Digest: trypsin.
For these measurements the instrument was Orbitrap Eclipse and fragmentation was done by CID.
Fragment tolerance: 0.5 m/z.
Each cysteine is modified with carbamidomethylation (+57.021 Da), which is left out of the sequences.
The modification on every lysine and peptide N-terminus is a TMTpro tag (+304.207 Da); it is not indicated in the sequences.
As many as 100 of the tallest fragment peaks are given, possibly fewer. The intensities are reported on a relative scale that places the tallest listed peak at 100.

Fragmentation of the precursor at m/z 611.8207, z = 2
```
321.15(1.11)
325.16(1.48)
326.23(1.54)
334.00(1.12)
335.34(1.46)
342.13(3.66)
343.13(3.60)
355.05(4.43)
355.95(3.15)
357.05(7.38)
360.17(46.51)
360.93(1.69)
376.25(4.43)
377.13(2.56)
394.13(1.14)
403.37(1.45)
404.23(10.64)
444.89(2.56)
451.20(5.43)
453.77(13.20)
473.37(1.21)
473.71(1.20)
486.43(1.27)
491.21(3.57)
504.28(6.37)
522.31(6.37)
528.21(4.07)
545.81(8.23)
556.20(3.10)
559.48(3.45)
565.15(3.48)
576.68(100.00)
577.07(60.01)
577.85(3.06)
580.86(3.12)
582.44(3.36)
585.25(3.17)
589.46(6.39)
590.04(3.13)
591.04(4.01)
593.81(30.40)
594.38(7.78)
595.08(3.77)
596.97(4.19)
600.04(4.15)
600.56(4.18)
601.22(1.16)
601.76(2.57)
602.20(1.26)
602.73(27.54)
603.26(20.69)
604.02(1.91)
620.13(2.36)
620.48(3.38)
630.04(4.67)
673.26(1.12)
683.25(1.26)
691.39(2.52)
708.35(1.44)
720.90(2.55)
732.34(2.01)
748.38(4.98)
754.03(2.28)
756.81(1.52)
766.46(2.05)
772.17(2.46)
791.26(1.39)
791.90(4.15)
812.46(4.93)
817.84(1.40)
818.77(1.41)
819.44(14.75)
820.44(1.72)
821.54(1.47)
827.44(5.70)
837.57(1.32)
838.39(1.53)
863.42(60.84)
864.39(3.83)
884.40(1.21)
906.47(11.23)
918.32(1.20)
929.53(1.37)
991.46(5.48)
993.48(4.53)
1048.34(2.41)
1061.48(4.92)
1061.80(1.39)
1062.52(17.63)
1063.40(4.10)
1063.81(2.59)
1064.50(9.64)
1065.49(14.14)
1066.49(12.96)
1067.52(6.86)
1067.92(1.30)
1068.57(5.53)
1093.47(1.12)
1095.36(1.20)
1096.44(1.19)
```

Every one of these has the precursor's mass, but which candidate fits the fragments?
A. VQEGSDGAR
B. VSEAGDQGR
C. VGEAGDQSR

Answer: B
Series b and y, matched ions: 4 for A, 12 for B and 4 for C.

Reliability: very high
Peaks accounted for: 360.17 (y3 +QGR); 603.26 (y6 +AGD); 732.34 (y7 +E); 819.44 (y8 +S); 404.23 (b1 +V); 491.21 (b2 +S); 620.48 (b3 +E); 691.39 (b4 +A); 748.38 (b5 +G); 863.42 (b6 +D); 991.46 (b7 +Q); 342.13 (y3-H2O); 585.25 (y6-H2O); 376.25 (a1); 602.73 (parent-H2O 2+); 820.44 (y8 iso1); 864.39 (b6 iso1)